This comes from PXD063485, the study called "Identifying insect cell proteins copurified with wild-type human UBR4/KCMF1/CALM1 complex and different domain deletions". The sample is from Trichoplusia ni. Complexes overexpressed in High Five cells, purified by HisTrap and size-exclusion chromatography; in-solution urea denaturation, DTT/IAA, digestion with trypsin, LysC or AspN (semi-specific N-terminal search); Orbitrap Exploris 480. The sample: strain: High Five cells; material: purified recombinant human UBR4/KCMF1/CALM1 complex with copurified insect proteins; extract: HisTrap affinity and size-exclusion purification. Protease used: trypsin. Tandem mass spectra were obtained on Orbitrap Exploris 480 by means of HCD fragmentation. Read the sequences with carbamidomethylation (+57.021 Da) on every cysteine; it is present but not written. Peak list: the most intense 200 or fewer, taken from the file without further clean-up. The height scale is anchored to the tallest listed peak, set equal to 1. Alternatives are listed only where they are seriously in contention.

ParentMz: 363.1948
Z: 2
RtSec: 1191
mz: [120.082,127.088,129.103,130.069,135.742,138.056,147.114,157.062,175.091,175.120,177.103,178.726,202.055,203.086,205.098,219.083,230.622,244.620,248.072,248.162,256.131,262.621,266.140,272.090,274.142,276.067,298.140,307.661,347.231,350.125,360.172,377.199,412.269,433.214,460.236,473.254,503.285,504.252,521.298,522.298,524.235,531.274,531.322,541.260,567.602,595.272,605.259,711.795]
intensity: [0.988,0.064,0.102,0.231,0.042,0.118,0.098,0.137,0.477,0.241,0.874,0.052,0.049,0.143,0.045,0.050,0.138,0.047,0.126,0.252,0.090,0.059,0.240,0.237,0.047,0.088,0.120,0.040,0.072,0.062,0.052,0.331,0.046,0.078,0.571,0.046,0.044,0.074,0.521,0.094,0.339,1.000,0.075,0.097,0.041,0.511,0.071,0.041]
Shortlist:
* GFSSVTK | 85%
* another sequence or form | 15%
Modified residues: none; Elemental formula: C32H52N8O11; Share of listed intensity explained: 34%; Neutral mass: 724.375 Da; Residues the ladder does not order: G1-F2
Peak annotations:
120.082,Imm-F
129.103,y1-H2O
147.114,y1
177.103,a2
205.098,b2
248.162,y2
256.131,SSV-H2O internal
274.142,SSV internal
347.231,y3
503.285,y5-H2O
521.298,y5
522.298,y5 13C